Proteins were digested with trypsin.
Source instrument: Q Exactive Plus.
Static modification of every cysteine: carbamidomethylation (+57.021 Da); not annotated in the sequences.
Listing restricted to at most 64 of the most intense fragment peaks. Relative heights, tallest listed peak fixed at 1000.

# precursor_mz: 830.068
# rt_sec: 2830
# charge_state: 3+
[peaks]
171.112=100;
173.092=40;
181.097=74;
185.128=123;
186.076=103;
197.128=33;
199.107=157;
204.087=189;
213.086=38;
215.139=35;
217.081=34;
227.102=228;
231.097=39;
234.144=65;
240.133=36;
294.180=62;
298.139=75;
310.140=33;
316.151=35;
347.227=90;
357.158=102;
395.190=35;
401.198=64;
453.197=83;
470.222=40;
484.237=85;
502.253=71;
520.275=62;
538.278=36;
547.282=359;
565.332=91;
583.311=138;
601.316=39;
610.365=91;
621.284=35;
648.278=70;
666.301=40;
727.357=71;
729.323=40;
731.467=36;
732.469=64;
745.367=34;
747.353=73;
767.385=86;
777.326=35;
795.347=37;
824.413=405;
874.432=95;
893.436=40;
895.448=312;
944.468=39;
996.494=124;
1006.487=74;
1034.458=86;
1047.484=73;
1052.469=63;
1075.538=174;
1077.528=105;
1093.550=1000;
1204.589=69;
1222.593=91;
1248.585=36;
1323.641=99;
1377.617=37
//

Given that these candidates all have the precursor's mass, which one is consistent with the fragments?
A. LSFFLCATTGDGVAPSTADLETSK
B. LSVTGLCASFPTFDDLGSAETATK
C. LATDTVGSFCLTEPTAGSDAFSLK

C, that is, LATDTVGSFCLTEPTAGSDAFSLK.

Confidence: almost certain, 99%
Peaks accounted for: y11 (1093.550) | y8 (824.413) | y11++ (547.282) | y9 (895.448) | int EP (227.102) | y11-H2O (1075.538) | int PT (199.107) | b6-H2O (583.311) | y10 (996.494) | b2 (185.128) | int PT-CO (171.112) | y13 (1323.641) | b9-H2O (874.432) | y12 (1222.593) | y5 (565.332) | y3 (347.227) | y7 (767.385) | b10-H2O (1034.458) | b5-H2O (484.237) | int DTV-H2O (298.139) | int PT-H2O (181.097) | b5 (502.253) | b8-H2O (727.357) | y12-H2O (1204.589) | b4 (401.198) | b10 (1052.469) | int AT (173.092) | b6 (601.316) | int TE (231.097) | int TE-H2O (213.086) | b13-H2O (1377.617) | y11-H2O++ (538.278) | b12-H2O (1248.585) | int LT (215.139) | int DTV (316.151) | b8 (745.367) | int TD (217.081) | int LT-H2O (197.128)